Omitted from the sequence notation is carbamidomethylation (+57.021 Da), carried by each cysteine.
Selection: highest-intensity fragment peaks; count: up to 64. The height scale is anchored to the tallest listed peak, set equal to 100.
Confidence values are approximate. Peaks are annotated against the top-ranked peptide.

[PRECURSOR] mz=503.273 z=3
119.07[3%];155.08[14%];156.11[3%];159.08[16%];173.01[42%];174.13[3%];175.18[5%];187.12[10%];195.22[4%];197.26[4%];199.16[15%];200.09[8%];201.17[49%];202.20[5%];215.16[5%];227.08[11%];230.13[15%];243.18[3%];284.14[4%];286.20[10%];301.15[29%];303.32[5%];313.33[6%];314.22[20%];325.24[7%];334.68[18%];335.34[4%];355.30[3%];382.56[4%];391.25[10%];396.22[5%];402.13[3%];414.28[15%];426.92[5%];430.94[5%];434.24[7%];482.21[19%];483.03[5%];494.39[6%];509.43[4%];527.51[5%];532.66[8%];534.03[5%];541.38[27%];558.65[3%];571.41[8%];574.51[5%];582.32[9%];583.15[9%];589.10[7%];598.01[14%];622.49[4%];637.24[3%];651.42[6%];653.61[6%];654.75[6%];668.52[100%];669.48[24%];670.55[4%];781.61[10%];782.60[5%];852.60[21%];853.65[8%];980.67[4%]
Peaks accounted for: y5 (668.52), b2 (201.17), a2 (173.01), y9++ (541.38), y5 M+1 (669.48), y7 (852.60), b3 (314.22), y10++ (598.01), y6 (781.61), y6++ (391.25), y4 (571.41), y7 M+1 (853.65), y3 (434.24), y5-NH3 (651.42), y2 (303.32), y7++ (426.92), y1 (175.18), y6 M+1 (782.60), y8 (980.67)
Putative peptide: AEILTQALPHMQR
Estimated confidence: 99%
Mods: none | Monoisotopic mass: 1506.7977 Da | Share of listed intensity explained: 52% | From protein: Acetylglutamate kinase (argB, A0A1P8QUI4) | Position in protein: 12-24 | Observed mass: 1506.797 Da | Residues the ladder does not order: A1-E2

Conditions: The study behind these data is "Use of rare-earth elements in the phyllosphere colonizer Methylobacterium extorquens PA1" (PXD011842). Sample organism: Methylorubrum extorquens PA1. Conditions of this sample: strain: PA1; material: bacterial cells. Digestion: trypsin. Spectra were recorded on Orbitrap Fusion using HCD fragmentation. Fragment m/z values are accurate only to about 0.5.